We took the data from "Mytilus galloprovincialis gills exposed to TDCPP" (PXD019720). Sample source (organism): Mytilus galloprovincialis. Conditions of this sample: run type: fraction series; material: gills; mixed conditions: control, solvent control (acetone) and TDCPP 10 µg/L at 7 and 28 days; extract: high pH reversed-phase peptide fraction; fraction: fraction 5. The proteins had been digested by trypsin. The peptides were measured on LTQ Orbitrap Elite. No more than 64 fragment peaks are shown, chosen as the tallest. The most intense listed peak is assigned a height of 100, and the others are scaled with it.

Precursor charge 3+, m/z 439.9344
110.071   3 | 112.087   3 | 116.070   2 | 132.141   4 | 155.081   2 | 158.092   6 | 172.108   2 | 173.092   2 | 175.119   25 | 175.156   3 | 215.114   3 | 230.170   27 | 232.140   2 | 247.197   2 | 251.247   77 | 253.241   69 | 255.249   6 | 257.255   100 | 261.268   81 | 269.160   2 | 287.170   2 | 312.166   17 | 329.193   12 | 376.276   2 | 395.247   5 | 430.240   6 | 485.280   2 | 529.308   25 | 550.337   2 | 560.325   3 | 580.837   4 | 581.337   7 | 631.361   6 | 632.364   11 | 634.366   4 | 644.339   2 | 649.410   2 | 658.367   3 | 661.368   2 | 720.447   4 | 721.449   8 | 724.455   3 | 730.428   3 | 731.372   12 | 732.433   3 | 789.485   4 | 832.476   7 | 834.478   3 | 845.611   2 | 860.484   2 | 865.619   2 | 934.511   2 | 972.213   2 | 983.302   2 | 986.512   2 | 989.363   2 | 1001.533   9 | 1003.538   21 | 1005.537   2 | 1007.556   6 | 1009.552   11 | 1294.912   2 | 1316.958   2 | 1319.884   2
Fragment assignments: 175.119 [y(1)], 232.140 [y(2)], 329.193 [y(3)], 430.240 [y(4)], 529.308 [y(5)], 644.339 [y(6)], 731.372 [y(7)], 789.485 [b(3)], 395.247 [b(3)++], 158.092 [y(1)-NH3], 215.114 [y(2)-NH3], 312.166 [y(3)-NH3], 112.087 [immonium R-NH3], 230.170 [tag ion]
Proposed peptide: (tmt)-K(tmt)SDVTPGR [99%]
Modifications: a TMT 6/10/11-plex tag on the N-terminus and a TMT 6/10/11-plex tag on K1
Monoisotopic mass: 1316.7818 Da
Mass error: -0.3 ppm
Share of listed intensity explained: 22%
Cleavages seen: 7 of 7
Measured neutral mass: 1316.781 Da